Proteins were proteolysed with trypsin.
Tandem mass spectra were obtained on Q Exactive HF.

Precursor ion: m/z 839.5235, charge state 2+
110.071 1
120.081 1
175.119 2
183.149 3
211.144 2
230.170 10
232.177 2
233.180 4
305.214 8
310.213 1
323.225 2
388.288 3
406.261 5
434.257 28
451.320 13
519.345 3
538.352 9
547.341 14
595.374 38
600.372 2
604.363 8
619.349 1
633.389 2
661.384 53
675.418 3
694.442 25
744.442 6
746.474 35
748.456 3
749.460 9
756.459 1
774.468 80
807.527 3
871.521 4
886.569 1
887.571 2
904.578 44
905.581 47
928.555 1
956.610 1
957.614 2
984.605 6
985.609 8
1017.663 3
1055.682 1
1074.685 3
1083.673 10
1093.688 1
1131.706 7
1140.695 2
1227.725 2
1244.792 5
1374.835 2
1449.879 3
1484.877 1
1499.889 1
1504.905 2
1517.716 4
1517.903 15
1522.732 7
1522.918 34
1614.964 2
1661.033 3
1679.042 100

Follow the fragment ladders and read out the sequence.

Charge 2+ and m/z 839.5235 put the neutral mass of the precursor at 1677.032 Da.

y-ion ladder, read starting at the C-terminus, from H2O plus a proton (19.018):
y1 451.320: +432.302 = K(+304.21)
y2 538.352: +87.032 = S
y3 595.374: +57.022 = G
y4 694.442: +99.068 = V
y5 807.527: +113.085 = L/I
y6 904.578: +97.051 = P
y7 1017.663: +113.085 = L/I
y8 1074.685: +57.022 = G
y9 1131.706: +57.021 = G
y10 1244.792: +113.086 = L/I
Final y -> MH+: 433.25 = E with the terminal +304.21

Starting from a proton (1.007), the b series reads from the N-terminus:
b1 434.257: +433.250 = E with the terminal +304.21
b2 547.341: +113.084 = L/I
b3 604.363: +57.022 = G
b4 661.384: +57.021 = G
b5 774.468: +113.084 = L/I
b6 871.521: +97.053 = P
b7 984.605: +113.084 = L/I
b8 1083.673: +99.068 = V
b9 1140.695: +57.022 = G
b10 1227.725: +87.030 = S
Subtract the last b ion from the whole peptide (MH+, less water): 432.30 = K(+304.21)

The matching peptide is [TMTpro]-ELGGIPIVGSK[TMTpro]; 1677.032 Da is its calculated mass. Caveat: nothing in these steps tells L from I.

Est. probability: 99%
Labelled peaks: b(5) 774.468; b(4) 661.384; y(6) isotope 905.581; y(6) 904.578; y(3) 595.374; a(5) 746.474; b(1) 434.257; y(4) 694.442; b(2) 547.341; y(1) 451.320; b(8) 1083.673; y(2) 538.352; b(3) 604.363; whole tag 305.214; y(9) 1131.706; b(7) 984.605; a(1) 406.261; y(10) 1244.792; b(6) 871.521; y(5) 807.527; a(2) 519.345; y(8) 1074.685; y(7) 1017.663; int(IP-CO) 183.149; int(IP) 211.144; a(4) 633.389; b(9) 1140.695; b(10) 1227.725; y(6)-H2O 886.569; a(7) 956.610; int(PIV) 310.213; b(5)-H2O 756.459; a(8) 1055.682